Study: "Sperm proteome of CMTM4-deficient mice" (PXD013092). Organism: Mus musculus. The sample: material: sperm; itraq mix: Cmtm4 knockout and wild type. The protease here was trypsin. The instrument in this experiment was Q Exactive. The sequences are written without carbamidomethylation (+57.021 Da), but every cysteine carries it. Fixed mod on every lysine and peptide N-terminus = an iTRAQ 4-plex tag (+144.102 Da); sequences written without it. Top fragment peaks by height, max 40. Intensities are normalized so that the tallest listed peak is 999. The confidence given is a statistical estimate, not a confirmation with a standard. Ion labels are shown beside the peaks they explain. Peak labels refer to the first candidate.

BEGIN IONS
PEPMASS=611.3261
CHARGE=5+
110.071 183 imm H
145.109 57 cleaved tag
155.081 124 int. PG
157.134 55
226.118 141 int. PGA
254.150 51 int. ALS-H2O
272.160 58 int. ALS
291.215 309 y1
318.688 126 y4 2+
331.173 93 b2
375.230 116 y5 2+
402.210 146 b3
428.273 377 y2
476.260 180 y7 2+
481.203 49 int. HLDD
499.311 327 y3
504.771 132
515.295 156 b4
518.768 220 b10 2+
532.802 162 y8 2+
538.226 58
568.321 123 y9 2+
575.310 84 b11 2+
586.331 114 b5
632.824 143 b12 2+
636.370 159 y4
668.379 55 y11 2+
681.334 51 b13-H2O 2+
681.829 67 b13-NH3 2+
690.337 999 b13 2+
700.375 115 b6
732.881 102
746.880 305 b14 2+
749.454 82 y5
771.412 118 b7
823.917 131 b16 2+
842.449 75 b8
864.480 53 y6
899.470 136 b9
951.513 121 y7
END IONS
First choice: ADALANAAGHLDDLPGALSALSDLHAHK
Est. probability: 99%
Modifications: only the fixed ones; Formula: C127[13C]6H214N38[15N]2O42; Theoretical neutral mass: 3051.5981 Da; Matched intensity: 94%; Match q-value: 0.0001; Measured neutral mass: 3051.594 Da